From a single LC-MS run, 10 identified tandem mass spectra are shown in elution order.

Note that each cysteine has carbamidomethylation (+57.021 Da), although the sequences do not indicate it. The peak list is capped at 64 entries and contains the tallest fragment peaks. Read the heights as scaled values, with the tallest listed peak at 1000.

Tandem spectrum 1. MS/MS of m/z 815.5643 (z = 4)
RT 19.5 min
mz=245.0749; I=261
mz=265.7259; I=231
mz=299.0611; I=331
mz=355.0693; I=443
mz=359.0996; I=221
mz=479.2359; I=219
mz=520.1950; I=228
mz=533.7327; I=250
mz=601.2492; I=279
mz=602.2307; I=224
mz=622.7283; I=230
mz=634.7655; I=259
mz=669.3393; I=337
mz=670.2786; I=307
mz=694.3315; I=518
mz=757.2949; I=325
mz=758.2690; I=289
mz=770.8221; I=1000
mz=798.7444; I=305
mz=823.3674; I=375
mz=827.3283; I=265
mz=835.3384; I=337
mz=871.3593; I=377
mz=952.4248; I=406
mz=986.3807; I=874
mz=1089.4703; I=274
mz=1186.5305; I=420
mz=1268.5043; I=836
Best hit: FNNDHEIDESCNDESNASDNEESSCGKR (prob. 0.90)
Peak assignments: 245.0749 int(DE), 533.7327 y9++, 601.2492 b10++, 634.7655 y11++, 670.2786 y12++, 694.3315 y6, 757.2949 b6, 770.8221 y14++, 823.3674 y7, 835.3384 y15++, 952.4248 y8, 1268.5043 y11

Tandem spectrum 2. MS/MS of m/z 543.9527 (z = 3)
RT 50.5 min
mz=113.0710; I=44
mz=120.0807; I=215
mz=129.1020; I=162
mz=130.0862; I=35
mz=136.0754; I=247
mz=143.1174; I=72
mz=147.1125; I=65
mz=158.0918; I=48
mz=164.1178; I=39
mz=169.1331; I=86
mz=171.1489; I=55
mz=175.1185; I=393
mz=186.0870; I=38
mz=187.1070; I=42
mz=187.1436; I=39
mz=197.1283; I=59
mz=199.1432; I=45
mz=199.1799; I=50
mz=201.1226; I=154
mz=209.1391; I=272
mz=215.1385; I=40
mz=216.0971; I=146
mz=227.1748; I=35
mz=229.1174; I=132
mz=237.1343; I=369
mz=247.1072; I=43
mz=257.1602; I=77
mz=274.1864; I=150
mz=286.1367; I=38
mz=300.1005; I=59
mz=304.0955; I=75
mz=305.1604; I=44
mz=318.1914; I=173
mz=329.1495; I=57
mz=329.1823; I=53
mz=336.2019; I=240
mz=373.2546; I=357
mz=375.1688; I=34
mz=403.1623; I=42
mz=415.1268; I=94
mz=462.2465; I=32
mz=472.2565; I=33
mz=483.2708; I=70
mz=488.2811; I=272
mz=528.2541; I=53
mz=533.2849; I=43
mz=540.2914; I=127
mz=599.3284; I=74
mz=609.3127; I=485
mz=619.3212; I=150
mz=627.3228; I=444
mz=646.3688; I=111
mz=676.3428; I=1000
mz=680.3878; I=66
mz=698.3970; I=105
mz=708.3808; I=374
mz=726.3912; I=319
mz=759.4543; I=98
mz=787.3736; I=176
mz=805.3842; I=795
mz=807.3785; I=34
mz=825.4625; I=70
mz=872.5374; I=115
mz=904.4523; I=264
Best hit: HVVFGSVVEGMDVVR (prob. 0.99)
Peak assignments: 120.0807 imm F, 158.0918 y1-NH3, 171.1489 int(VV-CO), 175.1185 y1, 187.1070 int(SV), 199.1432 int(VV), 201.1226 int(VE-CO), 209.1391 a2, 229.1174 int(VE), 237.1343 b2, 257.1602 y2-NH3, 274.1864 y2, 286.1367 int(VEG), 304.0955 int(GMD), 305.1604 b6-H2O++, 318.1914 b3-H2O, 336.2019 b3, 373.2546 y3, 403.1623 int(GMDV), 483.2708 b4, 488.2811 y4, 540.2914 b5, 599.3284 a6, 609.3127 b6-H2O, 619.3212 y5, 627.3228 b6, 676.3428 y6, 698.3970 a7, 708.3808 b7-H2O, 726.3912 b7, 787.3736 y7-H2O, 805.3842 y7, 825.4625 b8, 904.4523 y8

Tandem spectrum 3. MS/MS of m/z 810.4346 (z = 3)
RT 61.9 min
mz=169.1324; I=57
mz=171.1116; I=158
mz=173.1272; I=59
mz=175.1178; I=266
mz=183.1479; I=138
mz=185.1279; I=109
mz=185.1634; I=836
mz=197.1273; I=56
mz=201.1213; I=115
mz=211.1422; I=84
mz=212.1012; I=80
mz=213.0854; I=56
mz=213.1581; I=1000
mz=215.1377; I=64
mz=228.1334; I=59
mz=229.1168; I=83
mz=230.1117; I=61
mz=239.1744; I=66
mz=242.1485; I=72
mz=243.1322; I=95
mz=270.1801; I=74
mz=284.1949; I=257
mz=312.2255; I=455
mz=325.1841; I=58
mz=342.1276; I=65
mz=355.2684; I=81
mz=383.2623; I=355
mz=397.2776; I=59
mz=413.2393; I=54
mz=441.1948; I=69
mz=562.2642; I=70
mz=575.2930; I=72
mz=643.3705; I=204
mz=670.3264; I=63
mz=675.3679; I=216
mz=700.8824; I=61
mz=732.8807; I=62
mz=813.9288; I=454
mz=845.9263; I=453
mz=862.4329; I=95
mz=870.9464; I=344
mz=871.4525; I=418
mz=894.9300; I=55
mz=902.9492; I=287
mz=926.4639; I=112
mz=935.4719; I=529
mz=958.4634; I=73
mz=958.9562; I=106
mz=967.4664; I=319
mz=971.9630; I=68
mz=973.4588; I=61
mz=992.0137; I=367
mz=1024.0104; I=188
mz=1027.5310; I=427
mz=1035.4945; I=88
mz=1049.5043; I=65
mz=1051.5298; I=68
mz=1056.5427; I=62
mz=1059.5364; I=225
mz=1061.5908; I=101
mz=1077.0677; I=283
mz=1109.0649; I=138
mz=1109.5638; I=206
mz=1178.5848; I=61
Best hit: VIVAIENPEDVIAISARPYGM(ox)R (prob. 0.90)
Peak assignments: 171.1116 int(VA), 173.1272 int(IS-CO), 175.1178 y1, 185.1279 int(AI), 185.1634 a2, 201.1213 int(IS), 212.1012 int(NP), 213.1581 b2, 215.1377 int(IE-CO), 243.1322 int(IE), 284.1949 int(IVA), 312.2255 b3, 342.1276 int(PED), 355.2684 a4, 383.2623 b4, 397.2776 int(IVAI), 413.2393 int(VAIE), 441.1948 int(PEDV), 575.2930 y5-CH4SO, 643.3705 y12-CH4SO++, 675.3679 y12++, 700.8824 y13-CH4SO++, 732.8807 y13++, 813.9288 y15-CH4SO++, 845.9263 y15++, 870.9464 y16-CH4SO++, 871.4525 y16-CH4SO++ isotope, 902.9492 y16++, 935.4719 y17-CH4SO++, 958.4634 y17-H2O++, 958.9562 y17-NH3++, 967.4664 y17++, 992.0137 y18-CH4SO++, 1024.0104 y18++, 1027.5310 y19-CH4SO++, 1049.5043 y9-NH3, 1059.5364 y19++, 1077.0677 y20-CH4SO++, 1109.0649 y20++, 1109.5638 y20++ isotope

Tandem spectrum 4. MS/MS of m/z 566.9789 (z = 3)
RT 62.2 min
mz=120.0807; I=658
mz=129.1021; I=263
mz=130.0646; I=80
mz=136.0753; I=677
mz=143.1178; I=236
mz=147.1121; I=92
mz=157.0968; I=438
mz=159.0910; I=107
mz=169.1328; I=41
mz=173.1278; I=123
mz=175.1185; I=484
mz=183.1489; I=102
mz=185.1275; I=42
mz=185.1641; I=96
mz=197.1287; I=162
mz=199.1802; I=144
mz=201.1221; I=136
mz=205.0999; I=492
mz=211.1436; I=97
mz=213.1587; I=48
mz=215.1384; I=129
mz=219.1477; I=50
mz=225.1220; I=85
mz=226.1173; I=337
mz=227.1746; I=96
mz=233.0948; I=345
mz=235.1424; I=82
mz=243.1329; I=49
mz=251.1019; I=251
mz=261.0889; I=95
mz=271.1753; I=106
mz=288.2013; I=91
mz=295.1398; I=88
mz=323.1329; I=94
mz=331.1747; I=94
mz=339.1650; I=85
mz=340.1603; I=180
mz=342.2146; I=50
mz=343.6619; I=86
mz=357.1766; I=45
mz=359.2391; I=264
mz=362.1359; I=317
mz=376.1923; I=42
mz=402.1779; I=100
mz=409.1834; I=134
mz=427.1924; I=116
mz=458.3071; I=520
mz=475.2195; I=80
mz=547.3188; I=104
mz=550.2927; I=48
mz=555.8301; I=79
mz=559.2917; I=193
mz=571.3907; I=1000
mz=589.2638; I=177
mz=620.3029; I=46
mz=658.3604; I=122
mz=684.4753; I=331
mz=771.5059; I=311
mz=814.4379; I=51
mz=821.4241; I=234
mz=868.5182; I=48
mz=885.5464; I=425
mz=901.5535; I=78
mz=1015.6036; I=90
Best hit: TMEINPQNSIIVALR (prob. 0.99)
Peak assignments: 173.1278 int(SI-CO), 175.1185 y1, 185.1275 int(AL), 185.1641 int(IV-CO), 199.1802 int(II-CO), 201.1221 int(SI), 205.0999 a2, 213.1587 int(IV), 215.1384 int(EI-CO), 225.1220 int(EI-H2O), 226.1173 int(PQ), 227.1746 int(II), 233.0948 b2, 243.1329 int(EI), 261.0889 int(ME), 271.1753 y2-NH3, 288.2013 y2, 339.1650 int(EIN-H2O), 340.1603 int(NPQ), 342.2146 y3-NH3, 357.1766 int(EIN), 359.2391 y3, 362.1359 b3, 427.1924 int(PQNS), 458.3071 y4, 475.2195 b4, 547.3188 y10-NH3++, 555.8301 y10++, 571.3907 y5, 589.2638 b5, 684.4753 y6, 771.5059 y7, 868.5182 y8-NH3, 885.5464 y8

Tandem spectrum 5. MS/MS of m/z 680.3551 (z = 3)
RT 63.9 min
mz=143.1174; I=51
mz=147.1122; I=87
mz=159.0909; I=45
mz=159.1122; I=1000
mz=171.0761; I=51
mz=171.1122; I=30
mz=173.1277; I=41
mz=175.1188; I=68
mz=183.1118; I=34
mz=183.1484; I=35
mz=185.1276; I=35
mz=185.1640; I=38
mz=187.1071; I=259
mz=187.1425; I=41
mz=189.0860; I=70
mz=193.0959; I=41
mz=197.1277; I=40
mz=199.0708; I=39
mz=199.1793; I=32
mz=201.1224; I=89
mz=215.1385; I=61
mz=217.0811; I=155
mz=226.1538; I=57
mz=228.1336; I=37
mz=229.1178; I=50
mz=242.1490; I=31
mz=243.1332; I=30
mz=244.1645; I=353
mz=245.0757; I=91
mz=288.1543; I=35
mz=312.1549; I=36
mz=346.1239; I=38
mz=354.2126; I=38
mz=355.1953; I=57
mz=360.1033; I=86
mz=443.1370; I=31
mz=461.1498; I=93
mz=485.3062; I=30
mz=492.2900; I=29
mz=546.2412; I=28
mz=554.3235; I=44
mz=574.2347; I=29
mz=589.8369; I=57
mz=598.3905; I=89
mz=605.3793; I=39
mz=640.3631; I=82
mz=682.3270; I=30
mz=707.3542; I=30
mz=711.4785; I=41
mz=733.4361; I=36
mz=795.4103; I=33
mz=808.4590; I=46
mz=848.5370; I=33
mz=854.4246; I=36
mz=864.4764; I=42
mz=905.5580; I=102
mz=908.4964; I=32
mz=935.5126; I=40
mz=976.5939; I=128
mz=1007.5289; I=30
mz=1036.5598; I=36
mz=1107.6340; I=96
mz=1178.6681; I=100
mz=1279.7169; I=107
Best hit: SVTDEDLTAMAGHILLQPK (prob. 0.99)
Peak assignments: 147.1122 y1, 159.1122 a2, 173.1277 int(VT-CO), 183.1118 int(VT-H2O), 187.1071 b2, 187.1425 int(LT-CO), 189.0860 int(TD-CO), 197.1277 int(LT-H2O), 199.0708 int(TD-H2O), 201.1224 int(VT), 215.1385 int(LT), 217.0811 int(TD), 226.1538 y2-H2O, 229.1178 int(DL), 242.1490 int(LQ), 244.1645 y2, 245.0757 int(DE), 288.1543 b3, 346.1239 int(TDE), 354.2126 y3-H2O, 355.1953 y3-NH3, 360.1033 int(DED), 461.1498 int(TDED), 485.3062 y4, 554.3235 y10++, 589.8369 y11++, 598.3905 y5, 640.3631 y12++, 711.4785 y6, 848.5370 y7, 905.5580 y8, 976.5939 y9, 1107.6340 y10, 1178.6681 y11, 1279.7169 y12

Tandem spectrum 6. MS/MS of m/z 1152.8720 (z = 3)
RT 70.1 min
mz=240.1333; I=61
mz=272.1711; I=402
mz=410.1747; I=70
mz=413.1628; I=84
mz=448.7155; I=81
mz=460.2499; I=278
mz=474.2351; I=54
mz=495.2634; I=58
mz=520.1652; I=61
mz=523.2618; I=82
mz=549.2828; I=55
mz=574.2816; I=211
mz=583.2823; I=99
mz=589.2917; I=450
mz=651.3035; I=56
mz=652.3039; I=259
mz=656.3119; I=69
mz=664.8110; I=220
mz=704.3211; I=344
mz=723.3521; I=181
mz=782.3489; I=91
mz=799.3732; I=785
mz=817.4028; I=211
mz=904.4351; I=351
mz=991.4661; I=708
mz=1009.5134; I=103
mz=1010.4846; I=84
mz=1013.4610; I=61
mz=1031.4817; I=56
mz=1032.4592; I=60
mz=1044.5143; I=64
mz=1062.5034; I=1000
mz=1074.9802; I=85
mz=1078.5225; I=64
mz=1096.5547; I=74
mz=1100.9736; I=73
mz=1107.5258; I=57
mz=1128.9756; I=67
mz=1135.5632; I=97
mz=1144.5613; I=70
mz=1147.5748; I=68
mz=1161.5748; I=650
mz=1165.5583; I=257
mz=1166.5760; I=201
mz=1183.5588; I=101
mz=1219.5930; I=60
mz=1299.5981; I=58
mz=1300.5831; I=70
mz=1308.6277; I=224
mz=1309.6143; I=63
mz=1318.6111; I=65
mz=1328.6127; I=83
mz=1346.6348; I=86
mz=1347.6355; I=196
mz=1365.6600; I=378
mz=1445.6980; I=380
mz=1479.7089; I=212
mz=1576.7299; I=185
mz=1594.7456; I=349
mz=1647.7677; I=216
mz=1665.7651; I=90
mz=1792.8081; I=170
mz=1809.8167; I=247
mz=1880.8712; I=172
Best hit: NTGHLEFPLSSYVMAGSADNGFVASSIDESTPR (prob. 0.99)
Peak assignments: 272.1711 y2, 410.1747 b4, 448.7155 b8++, 460.2499 y4, 495.2634 a5, 523.2618 b5, 583.2823 b11-H2O++, 589.2917 y5, 652.3039 b6, 664.8110 b12-H2O++, 704.3211 y6, 723.3521 b13++, 782.3489 b7-NH3, 799.3732 b7, 817.4028 y7, 904.4351 y8, 991.4661 y9, 1009.5134 b9, 1062.5034 y10, 1074.9802 b21++, 1078.5225 b10-H2O, 1096.5547 b10, 1144.5613 y11-NH3, 1161.5748 y11, 1165.5583 b11-H2O, 1183.5588 b11, 1308.6277 y12, 1328.6127 b12-H2O, 1346.6348 b12, 1347.6355 y13-H2O, 1365.6600 y13, 1445.6980 b13, 1479.7089 y14, 1576.7299 b14, 1594.7456 y15, 1647.7677 b15, 1665.7651 y16, 1792.8081 y18-NH3, 1809.8167 y18, 1880.8712 y19

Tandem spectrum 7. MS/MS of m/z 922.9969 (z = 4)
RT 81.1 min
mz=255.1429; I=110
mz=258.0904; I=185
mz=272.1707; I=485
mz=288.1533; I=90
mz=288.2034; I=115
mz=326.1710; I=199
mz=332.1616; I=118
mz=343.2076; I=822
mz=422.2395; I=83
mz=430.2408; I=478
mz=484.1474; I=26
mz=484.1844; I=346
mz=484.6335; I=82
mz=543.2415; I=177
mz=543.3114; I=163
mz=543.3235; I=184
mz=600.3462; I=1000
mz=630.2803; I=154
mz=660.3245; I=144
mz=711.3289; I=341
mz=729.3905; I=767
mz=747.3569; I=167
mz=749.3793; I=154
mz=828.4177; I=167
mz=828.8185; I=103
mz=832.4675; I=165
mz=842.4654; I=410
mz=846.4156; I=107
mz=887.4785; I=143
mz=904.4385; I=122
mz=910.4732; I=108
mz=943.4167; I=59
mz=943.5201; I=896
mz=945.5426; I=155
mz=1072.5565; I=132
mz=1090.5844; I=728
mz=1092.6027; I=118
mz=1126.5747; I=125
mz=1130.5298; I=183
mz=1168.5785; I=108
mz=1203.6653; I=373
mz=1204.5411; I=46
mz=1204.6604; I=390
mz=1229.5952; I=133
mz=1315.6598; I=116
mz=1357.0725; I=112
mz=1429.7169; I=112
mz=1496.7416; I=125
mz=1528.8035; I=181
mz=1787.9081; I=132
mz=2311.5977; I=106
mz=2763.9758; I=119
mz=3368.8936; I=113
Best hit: SVTSGDTVVLLGKPPQPNLPCPEVLFTLEGLSAPR (prob. 0.90)
Peak assignments: 255.1429 y2-NH3, 258.0904 int(PC), 272.1707 y2, 288.1533 b3, 326.1710 int(PEV), 343.2076 y3, 422.2395 int(PNLP), 430.2408 y4, 484.1844 int(PCPE), 543.3235 y5, 600.3462 y6, 630.2803 b7-H2O, 729.3905 y7, 747.3569 b8, 828.4177 b9-H2O, 842.4654 y8, 846.4156 b9, 887.4785 b18-NH3++, 943.5201 y9, 1072.5565 b21-NH3++, 1090.5844 y10, 1203.6653 y11, 1204.6604 y11 isotope

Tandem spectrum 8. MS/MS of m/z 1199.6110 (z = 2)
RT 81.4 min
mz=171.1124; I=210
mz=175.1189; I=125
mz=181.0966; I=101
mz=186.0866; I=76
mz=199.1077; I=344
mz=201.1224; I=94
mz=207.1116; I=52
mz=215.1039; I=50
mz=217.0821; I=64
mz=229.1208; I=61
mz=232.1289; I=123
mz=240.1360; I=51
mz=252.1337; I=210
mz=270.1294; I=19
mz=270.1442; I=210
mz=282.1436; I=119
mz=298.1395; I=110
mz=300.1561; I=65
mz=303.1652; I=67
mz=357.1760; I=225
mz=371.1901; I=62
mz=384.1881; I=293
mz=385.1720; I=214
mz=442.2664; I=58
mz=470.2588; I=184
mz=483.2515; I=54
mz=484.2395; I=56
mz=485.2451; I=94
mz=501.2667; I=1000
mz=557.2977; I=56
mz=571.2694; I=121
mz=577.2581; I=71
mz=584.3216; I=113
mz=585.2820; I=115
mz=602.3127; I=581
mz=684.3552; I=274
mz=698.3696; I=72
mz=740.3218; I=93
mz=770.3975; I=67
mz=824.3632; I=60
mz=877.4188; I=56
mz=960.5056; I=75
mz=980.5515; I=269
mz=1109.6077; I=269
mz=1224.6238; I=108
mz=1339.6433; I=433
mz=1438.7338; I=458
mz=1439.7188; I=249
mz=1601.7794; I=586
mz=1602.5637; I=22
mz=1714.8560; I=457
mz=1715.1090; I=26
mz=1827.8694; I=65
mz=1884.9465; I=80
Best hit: VDPTTGILYVDDEPISVVYFR (prob. 0.99)
Peak assignments: 175.1189 y1, 215.1039 b2, 282.1436 int(PTT-H2O), 300.1561 int(PTT), 357.1760 int(PTTG), 470.2588 int(PTTGI), 485.2451 y3, 571.2694 b6, 584.3216 y4, 684.3552 b7, 960.5056 b9, 980.5515 y8, 1109.6077 y9, 1224.6238 y10, 1339.6433 y11, 1438.7338 y12, 1601.7794 y13, 1714.8560 y14, 1884.9465 y16

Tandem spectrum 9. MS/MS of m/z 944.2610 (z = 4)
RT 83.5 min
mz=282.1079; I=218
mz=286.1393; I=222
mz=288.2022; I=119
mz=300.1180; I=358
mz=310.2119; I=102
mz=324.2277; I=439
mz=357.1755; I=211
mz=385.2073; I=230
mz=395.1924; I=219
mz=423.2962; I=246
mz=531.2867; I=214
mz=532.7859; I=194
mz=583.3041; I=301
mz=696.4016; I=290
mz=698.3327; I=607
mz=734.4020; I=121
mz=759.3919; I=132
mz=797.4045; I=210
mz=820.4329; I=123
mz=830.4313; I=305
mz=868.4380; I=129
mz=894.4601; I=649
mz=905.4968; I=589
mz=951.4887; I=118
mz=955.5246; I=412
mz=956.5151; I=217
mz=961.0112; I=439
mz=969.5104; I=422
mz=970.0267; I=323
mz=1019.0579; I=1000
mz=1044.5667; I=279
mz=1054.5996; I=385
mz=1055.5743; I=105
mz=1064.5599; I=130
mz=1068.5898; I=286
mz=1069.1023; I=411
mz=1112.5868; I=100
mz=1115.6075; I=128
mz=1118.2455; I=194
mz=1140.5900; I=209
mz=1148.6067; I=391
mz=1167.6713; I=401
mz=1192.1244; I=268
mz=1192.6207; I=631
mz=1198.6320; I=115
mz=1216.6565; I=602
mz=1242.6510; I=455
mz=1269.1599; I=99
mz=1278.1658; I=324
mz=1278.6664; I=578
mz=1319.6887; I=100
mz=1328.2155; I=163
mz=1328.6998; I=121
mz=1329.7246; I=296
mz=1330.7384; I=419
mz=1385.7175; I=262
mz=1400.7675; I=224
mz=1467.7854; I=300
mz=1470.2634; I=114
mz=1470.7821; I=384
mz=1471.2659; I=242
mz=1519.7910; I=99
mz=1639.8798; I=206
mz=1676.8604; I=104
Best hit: LLPVPDSIGLDVATSCVVQGLTAHYLVTSAHADLIK (prob. 0.99)
Peak assignments: 282.1079 int(PDS-H2O), 286.1393 int(GLD), 300.1180 int(PDS), 310.2119 int(LPV), 324.2277 b3, 385.2073 int(GLDV), 423.2962 b4, 583.3041 int(PDSIGL), 696.4016 y6, 734.4020 y13++, 820.4329 y15++, 905.4968 y17++, 955.5246 y9, 961.0112 y18-NH3++, 1019.0579 y19++, 1054.5996 y10, 1068.5898 y20++, 1148.6067 y21++, 1167.6713 y11, 1192.1244 y22++, 1192.6207 y22++ isotope, 1242.6510 y23++, 1269.1599 y24-H2O++, 1278.1658 y24++, 1278.6664 y24++ isotope, 1330.7384 y12, 1467.7854 y13, 1470.2634 y28++, 1639.8798 y15

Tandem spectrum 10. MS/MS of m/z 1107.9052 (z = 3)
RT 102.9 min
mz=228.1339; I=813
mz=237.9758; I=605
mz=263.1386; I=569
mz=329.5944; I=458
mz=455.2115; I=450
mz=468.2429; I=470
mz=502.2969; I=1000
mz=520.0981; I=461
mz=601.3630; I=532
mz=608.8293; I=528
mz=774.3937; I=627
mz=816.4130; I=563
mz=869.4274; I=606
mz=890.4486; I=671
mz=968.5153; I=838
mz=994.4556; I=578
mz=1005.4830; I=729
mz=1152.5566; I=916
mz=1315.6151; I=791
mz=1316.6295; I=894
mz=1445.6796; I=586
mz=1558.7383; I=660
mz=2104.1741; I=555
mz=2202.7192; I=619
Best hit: VQAGQVGQTVVQNLQTILEYFDSSDVQNLK (prob. 0.90)
Peak assignments: 228.1339 b2, 502.2969 y4, 601.3630 y5, 890.4486 y8, 968.5153 b10, 1005.4830 y9, 1152.5566 y10, 1315.6151 y11, 1316.6295 y11 isotope

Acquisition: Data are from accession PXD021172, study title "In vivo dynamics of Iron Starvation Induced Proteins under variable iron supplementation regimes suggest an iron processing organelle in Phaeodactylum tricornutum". The sample comes from Phaeodactylum tricornutum. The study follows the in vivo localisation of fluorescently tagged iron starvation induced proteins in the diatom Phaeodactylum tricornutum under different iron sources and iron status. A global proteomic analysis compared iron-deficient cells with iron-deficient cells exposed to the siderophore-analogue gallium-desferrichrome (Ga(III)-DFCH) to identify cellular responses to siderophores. Experimental condition: material: cells. The proteins had been digested by trypsin. Tandem mass spectra were obtained on Q Exactive Plus.